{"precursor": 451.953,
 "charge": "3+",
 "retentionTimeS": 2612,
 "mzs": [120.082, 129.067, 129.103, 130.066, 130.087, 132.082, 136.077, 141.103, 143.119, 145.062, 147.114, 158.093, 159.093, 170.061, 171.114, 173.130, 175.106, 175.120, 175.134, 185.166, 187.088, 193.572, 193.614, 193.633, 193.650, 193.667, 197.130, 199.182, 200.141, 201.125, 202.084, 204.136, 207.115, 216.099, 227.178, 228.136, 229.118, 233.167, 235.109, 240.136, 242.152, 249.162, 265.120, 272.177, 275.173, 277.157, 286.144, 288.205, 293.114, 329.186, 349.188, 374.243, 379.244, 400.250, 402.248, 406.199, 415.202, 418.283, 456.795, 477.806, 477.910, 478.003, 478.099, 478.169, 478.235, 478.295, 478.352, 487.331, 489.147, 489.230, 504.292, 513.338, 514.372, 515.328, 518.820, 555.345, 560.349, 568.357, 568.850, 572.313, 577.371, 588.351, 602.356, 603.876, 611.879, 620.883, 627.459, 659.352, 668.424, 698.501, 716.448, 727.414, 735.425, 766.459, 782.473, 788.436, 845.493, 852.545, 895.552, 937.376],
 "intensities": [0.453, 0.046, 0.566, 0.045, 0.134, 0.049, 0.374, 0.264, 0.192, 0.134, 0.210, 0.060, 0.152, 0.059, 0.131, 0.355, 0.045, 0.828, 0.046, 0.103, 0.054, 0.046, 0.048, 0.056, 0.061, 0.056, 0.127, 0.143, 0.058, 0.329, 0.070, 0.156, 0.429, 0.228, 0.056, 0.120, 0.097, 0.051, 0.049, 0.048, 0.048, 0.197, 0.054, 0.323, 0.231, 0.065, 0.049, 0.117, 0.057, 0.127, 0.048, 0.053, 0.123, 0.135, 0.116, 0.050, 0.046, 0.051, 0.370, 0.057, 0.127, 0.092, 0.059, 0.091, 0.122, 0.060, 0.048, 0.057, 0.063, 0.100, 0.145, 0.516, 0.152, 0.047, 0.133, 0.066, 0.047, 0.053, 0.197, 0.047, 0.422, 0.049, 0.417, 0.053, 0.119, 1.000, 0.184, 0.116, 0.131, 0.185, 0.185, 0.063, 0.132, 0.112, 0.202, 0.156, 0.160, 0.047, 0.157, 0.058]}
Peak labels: y1 175.120 | y6(2+) 400.250 | y7(2+) 456.795 | y8(2+) 513.338 | y9(2+) 577.371 | y10(2+) 620.883 | b2 201.125 | b3 329.186 | b5 555.345 | b7 782.473 | y1-NH3 158.093 | y5-NH3 668.424 | y7-NH3 895.552 | y9-NH3(2+) 568.850 | y10-H2O(2+) 611.879 | a2 173.130
Top hit: LSQLLNLQLRR (confidence 99%)
Modifications: none
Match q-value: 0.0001
Species: Homo sapiens
Order taken from the database: N6-L7, Q8-R10

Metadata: In terms of species, the sample is from Homo sapiens. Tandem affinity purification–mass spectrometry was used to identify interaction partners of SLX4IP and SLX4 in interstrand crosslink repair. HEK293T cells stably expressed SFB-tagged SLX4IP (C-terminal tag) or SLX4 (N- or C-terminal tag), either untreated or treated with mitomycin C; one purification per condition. Sample details: strain: HEK293T; material: cells; genotype: stable expression of C-terminal SFB-tagged SLX4IP; treatment: untreated; extract: tandem affinity purification (streptavidin and S-protein beads). The proteins had been digested by trypsin. Instrument: Q Exactive, HCD.